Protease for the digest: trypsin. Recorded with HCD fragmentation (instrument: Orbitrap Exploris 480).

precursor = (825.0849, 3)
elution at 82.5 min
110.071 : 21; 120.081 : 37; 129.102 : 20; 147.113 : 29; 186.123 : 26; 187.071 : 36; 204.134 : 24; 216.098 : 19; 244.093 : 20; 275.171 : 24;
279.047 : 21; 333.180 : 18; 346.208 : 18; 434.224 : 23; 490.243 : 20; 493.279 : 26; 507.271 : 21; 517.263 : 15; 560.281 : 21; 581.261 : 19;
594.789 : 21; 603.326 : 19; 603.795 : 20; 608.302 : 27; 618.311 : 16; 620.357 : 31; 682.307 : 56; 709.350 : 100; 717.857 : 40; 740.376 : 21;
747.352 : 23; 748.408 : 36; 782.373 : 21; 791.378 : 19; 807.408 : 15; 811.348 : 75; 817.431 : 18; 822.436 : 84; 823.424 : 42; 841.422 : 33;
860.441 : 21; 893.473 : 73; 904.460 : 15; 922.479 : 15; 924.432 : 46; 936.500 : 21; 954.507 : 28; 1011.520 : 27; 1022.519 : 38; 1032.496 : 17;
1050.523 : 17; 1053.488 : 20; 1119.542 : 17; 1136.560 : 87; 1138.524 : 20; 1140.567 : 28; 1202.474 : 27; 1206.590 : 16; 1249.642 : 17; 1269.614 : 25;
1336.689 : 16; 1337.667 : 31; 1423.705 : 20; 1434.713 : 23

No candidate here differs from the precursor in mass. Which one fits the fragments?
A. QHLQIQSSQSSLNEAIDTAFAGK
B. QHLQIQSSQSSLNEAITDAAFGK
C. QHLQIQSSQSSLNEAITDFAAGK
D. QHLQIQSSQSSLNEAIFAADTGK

C, that is, QHLQIQSSQSSLNEAITDFAAGK. Ion types: b and y; matched: 18 for A, 18 for B, 20 for C and 16 for D.

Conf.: secure
Annotation: 110.071 Imm-H, 120.081 Imm-F, 129.102 y1-H2O, 147.113 y1, 186.123 y2-H2O, 204.134 y2, 216.098 int(QS), 244.093 int(NE), 275.171 y3, 346.208 y4, 490.243 b4-NH3, 493.279 y5, 507.271 b4, 517.263 b9-NH3 2+, 560.281 b10-H2O 2+, 603.326 b5-NH3, 603.795 b11-H2O 2+, 608.302 y6, 620.357 b5, 709.350 y7, 717.857 b13-NH3 2+, 748.408 b6, 782.373 b14-NH3 2+, 817.431 b7-H2O, 822.436 y8, 893.473 y9, 904.460 b8-H2O, 922.479 b8, 1022.519 y10, 1050.523 b9, 1119.542 b10-H2O, 1136.560 y11, 1206.590 b11-H2O, 1249.642 y12, 1336.689 y13, 1337.667 b12, 1423.705 y14, 1434.713 b13-NH3